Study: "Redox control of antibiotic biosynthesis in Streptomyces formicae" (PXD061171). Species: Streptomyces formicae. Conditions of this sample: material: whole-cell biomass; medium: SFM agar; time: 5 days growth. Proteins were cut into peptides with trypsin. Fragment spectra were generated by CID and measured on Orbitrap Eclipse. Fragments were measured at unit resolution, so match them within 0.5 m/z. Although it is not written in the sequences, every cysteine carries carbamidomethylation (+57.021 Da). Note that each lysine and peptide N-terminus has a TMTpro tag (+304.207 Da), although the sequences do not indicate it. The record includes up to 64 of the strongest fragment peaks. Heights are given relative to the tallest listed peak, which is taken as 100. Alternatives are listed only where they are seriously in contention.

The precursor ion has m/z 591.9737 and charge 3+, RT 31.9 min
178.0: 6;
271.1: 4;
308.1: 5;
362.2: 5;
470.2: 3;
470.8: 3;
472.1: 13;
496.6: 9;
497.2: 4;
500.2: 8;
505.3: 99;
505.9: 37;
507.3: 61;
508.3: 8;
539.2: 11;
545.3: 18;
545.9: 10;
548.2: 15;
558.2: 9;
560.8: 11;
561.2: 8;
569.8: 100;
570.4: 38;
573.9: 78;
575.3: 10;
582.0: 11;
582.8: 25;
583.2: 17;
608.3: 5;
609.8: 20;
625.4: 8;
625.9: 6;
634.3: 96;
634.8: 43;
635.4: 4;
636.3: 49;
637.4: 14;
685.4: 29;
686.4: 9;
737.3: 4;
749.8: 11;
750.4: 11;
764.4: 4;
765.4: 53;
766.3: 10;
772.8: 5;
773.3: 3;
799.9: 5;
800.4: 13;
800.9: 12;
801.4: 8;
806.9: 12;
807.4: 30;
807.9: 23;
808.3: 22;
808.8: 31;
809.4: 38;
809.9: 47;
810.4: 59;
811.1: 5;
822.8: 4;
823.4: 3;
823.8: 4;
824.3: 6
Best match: SDEEPARPSPQTR (0.99)
Bond coverage: 6 of 12; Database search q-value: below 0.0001; From protein: Uncharacterized protein (KY5_6469c, A0A291QIX7); Residues the ladder does not order: S1-D2, P5-R7, P8-Q11
Fragment ions:
505.3,y9(2+)
507.3,b2
508.3,b2 M+1
545.3,b7(2+)
569.8,y10(2+)
608.3,a3
634.3,y11(2+)
636.3,b3
685.4,y6
686.4,y6 M+1
749.8,b11(2+)
765.4,b4
766.3,b4 M+1
800.4,b12(2+)